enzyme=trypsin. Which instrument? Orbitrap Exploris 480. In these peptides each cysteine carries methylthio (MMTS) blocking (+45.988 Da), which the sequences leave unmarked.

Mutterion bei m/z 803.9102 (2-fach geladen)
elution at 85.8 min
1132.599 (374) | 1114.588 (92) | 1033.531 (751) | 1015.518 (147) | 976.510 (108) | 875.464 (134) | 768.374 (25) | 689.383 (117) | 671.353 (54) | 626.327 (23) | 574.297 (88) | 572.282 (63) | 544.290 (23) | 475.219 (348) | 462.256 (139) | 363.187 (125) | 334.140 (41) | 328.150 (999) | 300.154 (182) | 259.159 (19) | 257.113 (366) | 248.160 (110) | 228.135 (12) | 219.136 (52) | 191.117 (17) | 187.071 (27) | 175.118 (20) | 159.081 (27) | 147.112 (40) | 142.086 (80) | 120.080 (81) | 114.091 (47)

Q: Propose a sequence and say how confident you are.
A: [Acetyl]-VDAFVGTWNIVDTK
Conf.: high

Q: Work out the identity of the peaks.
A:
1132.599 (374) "y10" | 1114.588 (92) "y10-18" | 1033.531 (751) "y9" | 1015.518 (147) "y9-18" | 976.510 (108) "y8" | 875.464 (134) "y7" | 768.374 (25) "unassigned" | 689.383 (117) "y6" | 671.353 (54) "unassigned" | 626.327 (23) "unassigned" | 574.297 (88) "unassigned" | 572.282 (63) "unassigned" | 544.290 (23) "unassigned" | 475.219 (348) "b4" | 462.256 (139) "y4" | 363.187 (125) "y3" | 334.140 (41) "int DAF" | 328.150 (999) "b3" | 300.154 (182) "a3" | 259.159 (19) "unassigned" | 257.113 (366) "b2" | 248.160 (110) "y2" | 228.135 (12) "int NI" | 219.136 (52) "unassigned" | 191.117 (17) "unassigned" | 187.071 (27) "int DA" | 175.118 (20) "unassigned" | 159.081 (27) "unassigned" | 147.112 (40) "y1" | 142.086 (80) "b1" | 120.080 (81) "Imm-F" | 114.091 (47) "a1"

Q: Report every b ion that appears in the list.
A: b1, b2, b3 and b4.

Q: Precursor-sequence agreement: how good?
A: By calculation the m/z is 803.9092, which means an error of +1.2 ppm.